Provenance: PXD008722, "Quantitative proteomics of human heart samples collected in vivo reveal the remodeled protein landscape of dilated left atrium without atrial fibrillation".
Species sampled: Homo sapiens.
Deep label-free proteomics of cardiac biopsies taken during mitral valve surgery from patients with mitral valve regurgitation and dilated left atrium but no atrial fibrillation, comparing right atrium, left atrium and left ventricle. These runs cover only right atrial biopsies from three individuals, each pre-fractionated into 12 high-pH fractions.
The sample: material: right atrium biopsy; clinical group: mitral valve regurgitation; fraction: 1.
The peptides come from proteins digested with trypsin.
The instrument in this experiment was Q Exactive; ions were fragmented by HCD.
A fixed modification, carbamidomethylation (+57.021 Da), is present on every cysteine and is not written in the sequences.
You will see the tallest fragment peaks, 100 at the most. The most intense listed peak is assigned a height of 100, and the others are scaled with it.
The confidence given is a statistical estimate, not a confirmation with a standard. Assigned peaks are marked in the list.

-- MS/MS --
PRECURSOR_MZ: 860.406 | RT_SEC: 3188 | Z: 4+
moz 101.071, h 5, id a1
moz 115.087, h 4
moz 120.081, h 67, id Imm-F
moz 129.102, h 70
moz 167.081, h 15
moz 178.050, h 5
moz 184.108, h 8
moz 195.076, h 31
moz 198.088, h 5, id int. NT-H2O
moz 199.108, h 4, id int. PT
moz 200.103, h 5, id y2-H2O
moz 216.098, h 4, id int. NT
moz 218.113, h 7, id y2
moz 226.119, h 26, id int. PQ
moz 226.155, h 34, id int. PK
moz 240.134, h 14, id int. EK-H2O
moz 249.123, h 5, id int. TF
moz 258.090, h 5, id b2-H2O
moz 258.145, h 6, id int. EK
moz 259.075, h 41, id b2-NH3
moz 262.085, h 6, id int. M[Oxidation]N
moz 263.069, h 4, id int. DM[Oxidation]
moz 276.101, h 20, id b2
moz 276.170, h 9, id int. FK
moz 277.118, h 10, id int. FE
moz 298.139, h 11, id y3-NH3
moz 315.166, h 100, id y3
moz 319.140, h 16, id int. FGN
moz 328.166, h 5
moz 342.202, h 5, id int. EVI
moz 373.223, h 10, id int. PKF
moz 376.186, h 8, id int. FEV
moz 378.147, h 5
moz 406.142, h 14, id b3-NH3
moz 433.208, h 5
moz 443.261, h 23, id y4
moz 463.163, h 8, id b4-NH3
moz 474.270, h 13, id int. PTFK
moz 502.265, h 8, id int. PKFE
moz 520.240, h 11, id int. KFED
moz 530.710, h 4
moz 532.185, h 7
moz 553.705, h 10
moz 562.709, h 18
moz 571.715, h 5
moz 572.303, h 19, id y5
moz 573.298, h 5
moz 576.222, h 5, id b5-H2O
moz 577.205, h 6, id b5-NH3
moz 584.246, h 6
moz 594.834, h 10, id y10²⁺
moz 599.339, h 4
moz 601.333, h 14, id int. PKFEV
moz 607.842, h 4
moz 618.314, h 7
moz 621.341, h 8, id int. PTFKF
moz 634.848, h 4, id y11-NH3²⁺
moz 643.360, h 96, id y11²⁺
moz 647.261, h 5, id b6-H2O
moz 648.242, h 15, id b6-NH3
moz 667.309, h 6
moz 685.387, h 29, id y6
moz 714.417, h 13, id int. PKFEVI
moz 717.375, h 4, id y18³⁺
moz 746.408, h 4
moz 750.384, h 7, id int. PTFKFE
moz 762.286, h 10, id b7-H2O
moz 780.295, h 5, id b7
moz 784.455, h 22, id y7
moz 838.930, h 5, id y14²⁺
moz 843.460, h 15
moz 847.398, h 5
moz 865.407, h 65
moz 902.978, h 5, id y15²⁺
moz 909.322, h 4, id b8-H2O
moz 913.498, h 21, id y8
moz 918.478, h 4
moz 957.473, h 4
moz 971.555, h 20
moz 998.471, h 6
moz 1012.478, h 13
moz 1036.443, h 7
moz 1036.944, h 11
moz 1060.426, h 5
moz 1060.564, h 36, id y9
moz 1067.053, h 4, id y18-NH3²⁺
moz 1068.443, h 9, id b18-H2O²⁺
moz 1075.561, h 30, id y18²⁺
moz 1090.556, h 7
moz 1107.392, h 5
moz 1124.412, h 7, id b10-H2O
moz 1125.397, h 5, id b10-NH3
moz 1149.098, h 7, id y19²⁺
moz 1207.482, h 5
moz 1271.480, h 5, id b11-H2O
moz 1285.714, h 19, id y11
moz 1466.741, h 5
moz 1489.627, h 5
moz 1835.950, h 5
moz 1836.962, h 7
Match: QM[Oxidation]FGNADM[Oxidation]NTFPTFKFEDPKFEVIEKPQA (very high)
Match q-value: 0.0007
Protein's organism: Homo sapiens
Neutral mass: 3437.595 Da
Order not fixed by the main ion series: Q1-M2, F3-D7, M8-T10, P12-F14, F16-D18, Q28-A29